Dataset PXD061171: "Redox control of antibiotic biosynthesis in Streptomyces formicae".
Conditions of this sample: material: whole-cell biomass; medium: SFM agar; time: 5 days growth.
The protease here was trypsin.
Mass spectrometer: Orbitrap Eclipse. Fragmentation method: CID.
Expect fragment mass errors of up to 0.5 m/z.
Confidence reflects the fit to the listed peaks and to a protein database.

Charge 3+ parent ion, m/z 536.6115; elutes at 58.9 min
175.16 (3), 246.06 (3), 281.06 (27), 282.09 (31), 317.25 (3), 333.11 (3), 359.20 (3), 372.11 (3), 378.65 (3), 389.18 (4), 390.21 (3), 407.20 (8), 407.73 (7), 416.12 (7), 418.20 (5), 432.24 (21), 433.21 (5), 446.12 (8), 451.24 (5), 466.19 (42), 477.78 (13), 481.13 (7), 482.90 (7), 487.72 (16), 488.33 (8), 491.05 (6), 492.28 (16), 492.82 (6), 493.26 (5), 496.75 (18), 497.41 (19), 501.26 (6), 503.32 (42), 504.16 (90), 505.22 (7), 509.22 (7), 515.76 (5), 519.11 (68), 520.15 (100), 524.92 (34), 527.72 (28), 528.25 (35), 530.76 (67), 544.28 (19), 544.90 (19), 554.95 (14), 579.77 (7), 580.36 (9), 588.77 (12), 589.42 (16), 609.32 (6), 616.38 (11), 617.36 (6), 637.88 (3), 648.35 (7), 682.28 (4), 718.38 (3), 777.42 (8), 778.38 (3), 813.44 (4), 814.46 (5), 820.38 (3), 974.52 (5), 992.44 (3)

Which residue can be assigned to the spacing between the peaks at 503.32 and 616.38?
The gap is 113.06, which matches leucine or isoleucine (L/I), residue mass 113.08.

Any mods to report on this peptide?
Yes. Modification entry: a TMTpro tag on the N-terminus.

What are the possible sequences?
(+304.21)-LDDEGGTLADAAR (99%)

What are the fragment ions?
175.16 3 y1
246.06 3 y2
281.06 27 n/a
282.09 31 n/a
317.25 3 y3
333.11 3 n/a
359.20 3 y7^2+
372.11 3 n/a
378.65 3 n/a
389.18 4 n/a
390.21 3 n/a
407.20 8 y9-18^2+
407.73 7 n/a
416.12 7 n/a
418.20 5 b1
432.24 21 y4
433.21 5 y4 isotope
446.12 8 b6^2+
451.24 5 n/a
466.19 42 n/a
477.78 13 n/a
481.13 7 n/a
482.90 7 n/a
487.72 16 b7-18^2+
488.33 8 n/a
491.05 6 n/a
492.28 16 n/a
492.82 6 n/a
493.26 5 n/a
496.75 18 b7^2+
497.41 19 n/a
501.26 6 n/a
503.32 42 y5
504.16 90 n/a
505.22 7 n/a
509.22 7 n/a
515.76 5 n/a
519.11 68 n/a
520.15 100 n/a
524.92 34 n/a
527.72 28 n/a
528.25 35 n/a
530.76 67 parent-18^3+
544.28 19 b8-18^2+
544.90 19 n/a
554.95 14 n/a
579.77 7 n/a
580.36 9 n/a
588.77 12 b9^2+
589.42 16 n/a
609.32 6 n/a
616.38 11 y6
617.36 6 n/a
637.88 3 n/a
648.35 7 b3
682.28 4 n/a
718.38 3 n/a
777.42 8 b4
778.38 3 b4 isotope
813.44 4 n/a
814.46 5 n/a
820.38 3 n/a
974.52 5 b7-18
992.44 3 b7

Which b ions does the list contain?
b1, b3, b4, b6, b7 and b9.

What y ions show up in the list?
y1, y2, y3, y4, y5, y6 and y7.

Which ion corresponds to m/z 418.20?
Identity of m/z 418.20: b1 - the first residue (L), charge 1+.

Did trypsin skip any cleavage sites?
Zero.